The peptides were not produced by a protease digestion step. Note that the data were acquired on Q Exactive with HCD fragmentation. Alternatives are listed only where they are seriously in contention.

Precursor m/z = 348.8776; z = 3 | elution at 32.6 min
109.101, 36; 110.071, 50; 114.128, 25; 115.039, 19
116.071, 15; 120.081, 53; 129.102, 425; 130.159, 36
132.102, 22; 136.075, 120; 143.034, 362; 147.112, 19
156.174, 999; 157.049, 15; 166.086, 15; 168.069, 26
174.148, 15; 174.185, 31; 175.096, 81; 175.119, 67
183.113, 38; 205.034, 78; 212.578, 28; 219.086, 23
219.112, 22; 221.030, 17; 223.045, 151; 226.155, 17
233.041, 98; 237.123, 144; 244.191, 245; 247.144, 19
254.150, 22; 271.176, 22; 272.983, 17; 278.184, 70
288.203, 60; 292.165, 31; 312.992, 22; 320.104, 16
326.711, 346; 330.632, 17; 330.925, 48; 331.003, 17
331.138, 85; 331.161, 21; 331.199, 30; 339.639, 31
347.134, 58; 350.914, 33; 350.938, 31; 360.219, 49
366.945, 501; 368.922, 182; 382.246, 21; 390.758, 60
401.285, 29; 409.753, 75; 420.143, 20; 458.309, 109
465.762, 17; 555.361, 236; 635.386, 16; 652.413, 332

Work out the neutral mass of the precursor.
The m/z less the proton mass (1.00728), all multiplied by 3, is 1043.611 Da.

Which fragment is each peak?
y1 +R at 175.119 | y2 +L at 288.203 | y3 +L at 401.285 | y4 +G at 458.309 | y5 +P at 555.361 | y5²⁺ at 278.184 | y6 +P at 652.413 | y6²⁺ at 326.711 | y7²⁺ +K at 390.758 | y2-NH3 at 271.176 | y6-NH3 at 635.386 | y7-NH3²⁺ at 382.246 | a2 at 237.123 | imm Y at 136.075

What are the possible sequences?
TYKPPGLLR (prob. 99%)

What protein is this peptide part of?
Carnosine synthase 1 (CARNS1, A5YM72), residues 112 to 120.

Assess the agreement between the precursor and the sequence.
With a calculated m/z of 348.8782, the error comes to -1.7 ppm.

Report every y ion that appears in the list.
y1, y2, y3, y4, y5, y6 and y7.